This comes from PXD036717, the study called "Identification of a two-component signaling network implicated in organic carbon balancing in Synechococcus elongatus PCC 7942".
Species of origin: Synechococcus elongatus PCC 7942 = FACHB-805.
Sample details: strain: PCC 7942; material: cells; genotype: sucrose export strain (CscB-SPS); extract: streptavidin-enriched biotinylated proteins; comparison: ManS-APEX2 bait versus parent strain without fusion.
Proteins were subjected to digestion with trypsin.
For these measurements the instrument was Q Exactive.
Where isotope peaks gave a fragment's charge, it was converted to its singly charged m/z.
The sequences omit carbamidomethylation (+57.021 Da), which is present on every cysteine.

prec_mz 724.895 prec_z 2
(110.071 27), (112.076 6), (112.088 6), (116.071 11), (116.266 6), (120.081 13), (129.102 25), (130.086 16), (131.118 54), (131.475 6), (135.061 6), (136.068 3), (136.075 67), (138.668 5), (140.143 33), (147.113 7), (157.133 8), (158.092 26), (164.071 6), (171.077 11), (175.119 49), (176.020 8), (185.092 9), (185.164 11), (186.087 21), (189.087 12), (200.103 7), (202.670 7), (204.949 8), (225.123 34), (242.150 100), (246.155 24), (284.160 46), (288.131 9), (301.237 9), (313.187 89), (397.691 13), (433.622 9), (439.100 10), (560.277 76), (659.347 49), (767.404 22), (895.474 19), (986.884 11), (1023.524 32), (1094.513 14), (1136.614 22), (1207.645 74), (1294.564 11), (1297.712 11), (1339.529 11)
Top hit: LQALQQSQTLYR (99%)
Molecular formula: C63H105N19O20
Theoretical neutral mass: 1447.7783 Da
Cleavages seen: 5 of 11
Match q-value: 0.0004
Order taken from the database: L1-Q2, S7-Y11
Interpreted peaks: y1 = 175.119, y6 = 767.404, y8 = 1023.524, y9 = 1136.614, y10 = 1207.645, b2 = 242.150, b3 = 313.187, y1-NH3 = 158.092, y11-H2O++ = 659.347, b2-NH3 = 225.123, internal QA = 200.103, imm(R-NH3) = 112.088, imm(Y) = 136.075